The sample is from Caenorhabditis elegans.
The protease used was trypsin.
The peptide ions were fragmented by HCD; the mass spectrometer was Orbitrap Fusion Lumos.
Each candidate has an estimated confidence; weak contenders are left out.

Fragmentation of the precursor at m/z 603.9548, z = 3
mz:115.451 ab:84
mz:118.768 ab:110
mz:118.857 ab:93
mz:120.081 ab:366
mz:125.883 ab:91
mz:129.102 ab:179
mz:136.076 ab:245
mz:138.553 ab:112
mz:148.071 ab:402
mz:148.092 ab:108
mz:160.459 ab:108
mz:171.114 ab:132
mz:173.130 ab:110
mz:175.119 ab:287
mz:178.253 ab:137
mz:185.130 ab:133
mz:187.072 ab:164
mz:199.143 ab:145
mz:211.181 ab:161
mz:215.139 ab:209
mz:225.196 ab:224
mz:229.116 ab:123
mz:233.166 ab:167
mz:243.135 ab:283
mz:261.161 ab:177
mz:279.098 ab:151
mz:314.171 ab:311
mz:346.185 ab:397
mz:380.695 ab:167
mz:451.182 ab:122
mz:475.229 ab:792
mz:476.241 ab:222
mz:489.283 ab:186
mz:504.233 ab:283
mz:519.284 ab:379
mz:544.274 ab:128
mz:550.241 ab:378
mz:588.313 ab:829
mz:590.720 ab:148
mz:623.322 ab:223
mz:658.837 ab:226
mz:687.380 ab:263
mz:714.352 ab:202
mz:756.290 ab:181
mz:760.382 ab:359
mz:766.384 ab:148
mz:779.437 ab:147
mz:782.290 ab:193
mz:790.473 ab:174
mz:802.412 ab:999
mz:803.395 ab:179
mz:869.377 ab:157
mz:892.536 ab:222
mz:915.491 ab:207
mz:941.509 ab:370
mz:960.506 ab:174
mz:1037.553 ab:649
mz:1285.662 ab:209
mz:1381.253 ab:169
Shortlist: {"YDATSEDLIDVIEGNR": "99%"}
Molecular formula: C76H120N20O31
Explained intensity: 33%
Bond coverage: 10 of 15
Protein match: Developmentally-regulated GTP-binding protein 1 (CELE_T28D6.6, G5EGL2)
Location: 221-236
Peak assignments: {"136.076": "immonium Y", "175.119": "y(1)", "229.116": "y(4)-H2O++", "279.098": "b(2)", "346.185": "y(3)", "451.182": "b(4)", "475.229": "y(4)", "588.313": "y(5)", "687.380": "y(6)", "766.384": "y(14)++", "782.290": "b(7)", "802.412": "y(7)", "915.491": "y(8)"}